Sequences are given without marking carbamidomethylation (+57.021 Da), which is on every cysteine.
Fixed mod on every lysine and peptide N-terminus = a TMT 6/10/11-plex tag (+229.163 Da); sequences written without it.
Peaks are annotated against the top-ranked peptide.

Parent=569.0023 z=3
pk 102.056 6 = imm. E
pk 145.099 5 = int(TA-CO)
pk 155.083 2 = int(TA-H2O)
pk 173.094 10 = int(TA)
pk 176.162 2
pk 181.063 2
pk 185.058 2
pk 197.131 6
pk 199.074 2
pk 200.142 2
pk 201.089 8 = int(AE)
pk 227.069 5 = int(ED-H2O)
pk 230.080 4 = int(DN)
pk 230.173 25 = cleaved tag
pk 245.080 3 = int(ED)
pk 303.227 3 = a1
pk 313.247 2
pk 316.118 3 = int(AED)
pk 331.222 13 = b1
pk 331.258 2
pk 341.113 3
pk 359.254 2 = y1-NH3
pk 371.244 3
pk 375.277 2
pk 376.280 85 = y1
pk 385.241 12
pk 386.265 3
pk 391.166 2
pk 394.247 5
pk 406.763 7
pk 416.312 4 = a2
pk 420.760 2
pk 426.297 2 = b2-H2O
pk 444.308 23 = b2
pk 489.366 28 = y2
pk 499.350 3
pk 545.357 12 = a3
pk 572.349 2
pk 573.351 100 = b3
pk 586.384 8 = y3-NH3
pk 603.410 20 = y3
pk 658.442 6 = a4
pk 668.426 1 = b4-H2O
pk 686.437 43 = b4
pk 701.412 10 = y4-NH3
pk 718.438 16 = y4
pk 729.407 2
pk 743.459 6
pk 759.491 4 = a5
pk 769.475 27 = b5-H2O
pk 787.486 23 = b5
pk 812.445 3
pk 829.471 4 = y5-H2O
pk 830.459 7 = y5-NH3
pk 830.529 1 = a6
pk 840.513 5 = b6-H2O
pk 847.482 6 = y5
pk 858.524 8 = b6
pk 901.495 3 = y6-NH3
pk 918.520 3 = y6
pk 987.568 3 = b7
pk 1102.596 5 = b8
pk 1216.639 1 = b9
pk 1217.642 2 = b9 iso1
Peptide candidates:
1. TLELTAEDNLK | almost certain
Chemical formula: C69[13C]8H131N15[15N]2O25
Error: +8.2 ppm
Matched intensity: 88%
Protein: Substrate-binding region of ABC-type glycine betaine transport system (Dhaf_2802, B8FXA7)
Position in protein: 130-140
Protein's organism: Desulfitobacterium hafniense
Measured neutral mass: 1703.985 Da
Stretches of unproven order: none

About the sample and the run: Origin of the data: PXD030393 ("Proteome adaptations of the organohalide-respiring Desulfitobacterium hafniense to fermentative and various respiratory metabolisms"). The analysed material came from Desulfitobacterium hafniense DCB-2. Conditions of this sample: strain: DCB-2; material: cells; extract: OFF-Gel peptide fraction; fraction: 01. Proteolytic enzyme: trypsin. Fragmentation was carried out by HCD, with Orbitrap Fusion Lumos as the instrument.